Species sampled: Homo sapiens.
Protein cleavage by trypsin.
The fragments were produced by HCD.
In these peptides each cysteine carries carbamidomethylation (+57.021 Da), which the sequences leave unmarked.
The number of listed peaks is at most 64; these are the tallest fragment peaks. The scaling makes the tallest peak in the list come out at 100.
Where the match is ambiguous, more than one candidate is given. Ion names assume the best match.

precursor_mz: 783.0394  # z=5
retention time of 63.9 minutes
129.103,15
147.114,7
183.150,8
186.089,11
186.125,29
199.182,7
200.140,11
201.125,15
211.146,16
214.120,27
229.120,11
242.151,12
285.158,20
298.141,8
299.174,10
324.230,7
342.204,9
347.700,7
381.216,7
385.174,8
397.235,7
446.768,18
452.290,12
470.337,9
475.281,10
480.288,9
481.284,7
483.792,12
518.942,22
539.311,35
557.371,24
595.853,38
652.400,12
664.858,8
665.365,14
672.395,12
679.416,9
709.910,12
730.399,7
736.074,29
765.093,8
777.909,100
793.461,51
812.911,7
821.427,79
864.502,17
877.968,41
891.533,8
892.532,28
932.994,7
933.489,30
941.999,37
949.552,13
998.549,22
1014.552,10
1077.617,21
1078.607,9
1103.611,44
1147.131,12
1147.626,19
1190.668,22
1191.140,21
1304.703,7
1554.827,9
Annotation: 129.103 [y1-H2O], 147.114 [y1], 183.150 [PL-CO internal], 186.089 [GQ internal], 186.125 [a2], 200.140 [AK internal], 201.125 [LS internal], 211.146 [PL internal], 214.120 [b2], 229.120 [ID internal], 242.151 [QL internal], 285.158 [b3], 298.141 [PEA internal], 299.174 [b6 2+], 324.230 [PLI internal], 342.204 [LID internal], 347.700 [b7 2+], 381.216 [PSPV internal], 385.174 [SPEA internal], 397.235 [b8 2+], 446.768 [b9 2+], 452.290 [PLIQ internal], 470.337 [y4], 475.281 [b10 2+], 480.288 [PSPVV internal], 481.284 [PVVGQ internal], 518.942 [y14 3+], 539.311 [b11 2+], 557.371 [y5], 595.853 [b12 2+], 652.400 [b13 2+], 664.858 [y12 2+], 672.395 [y6], 709.910 [b14 2+], 736.074 [y20 3+], 765.093 [y21 3+], 777.909 [y14 2+], 793.461 [b8], 812.911 [y15-NH3 2+], 821.427 [y15 2+], 877.968 [y16 2+], 892.532 [b9], 932.994 [y17-H2O 2+], 933.489 [y17-NH3 2+], 941.999 [y17 2+], 949.552 [b10], 998.549 [y18 2+], 1014.552 [y9], 1077.617 [b11], 1103.611 [y20 2+], 1147.131 [y21 2+], 1147.626 [y21 2+ M+1], 1304.703 [y24 2+], 1554.827 [y14]
Peptide call: NVAKPSPVVGQLIDLSSPLIQLSPEADKENVDSPLLK
Probability: 99%
Elemental formula: C174H292N44O57
Intensity explained: 89%
Neutral mass: 3910.161 Da
Order not fixed by the main ion series: N1-V2, K4-S6, L15-S16, P18-L19, P24-E25, A26-K28, E29-V31, P34-L36